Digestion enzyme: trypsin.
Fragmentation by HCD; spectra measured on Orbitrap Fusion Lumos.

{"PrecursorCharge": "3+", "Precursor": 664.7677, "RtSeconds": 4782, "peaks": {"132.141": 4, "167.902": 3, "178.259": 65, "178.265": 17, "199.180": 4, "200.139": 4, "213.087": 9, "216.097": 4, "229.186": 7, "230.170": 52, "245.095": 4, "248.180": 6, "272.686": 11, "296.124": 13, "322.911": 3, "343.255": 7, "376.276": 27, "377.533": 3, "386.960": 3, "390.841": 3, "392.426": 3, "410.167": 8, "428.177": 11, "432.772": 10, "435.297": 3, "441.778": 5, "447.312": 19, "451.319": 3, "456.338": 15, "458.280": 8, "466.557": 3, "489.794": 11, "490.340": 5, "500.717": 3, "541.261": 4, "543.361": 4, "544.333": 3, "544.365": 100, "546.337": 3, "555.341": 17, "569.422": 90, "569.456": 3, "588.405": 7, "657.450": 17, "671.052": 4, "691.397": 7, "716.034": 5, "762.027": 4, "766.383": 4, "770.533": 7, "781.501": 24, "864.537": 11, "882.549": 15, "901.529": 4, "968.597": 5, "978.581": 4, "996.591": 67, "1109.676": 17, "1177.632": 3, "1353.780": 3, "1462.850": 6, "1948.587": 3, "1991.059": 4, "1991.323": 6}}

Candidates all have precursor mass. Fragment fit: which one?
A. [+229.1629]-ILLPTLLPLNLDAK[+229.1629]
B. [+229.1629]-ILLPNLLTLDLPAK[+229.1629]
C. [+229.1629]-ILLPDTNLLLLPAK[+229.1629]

[+229.1629]-ILLPDTNLLLLPAK[+229.1629], listed as C.

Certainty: secure
Fragment matches: PD internal 213.087, TN internal 216.097, whole tag 230.170, y3(2+) 272.686, b1 343.255, y1 376.276, PDTN internal 428.177, y2 447.312, b2 456.338, y7-NH3(2+) 490.340, PDTNL internal 541.261, y3 544.365, b3 569.422, y4 657.450, y5 770.533, b5 781.501, b6-H2O 864.537, b6 882.549, a7 968.597, b7-H2O 978.581, b7 996.591, b8 1109.676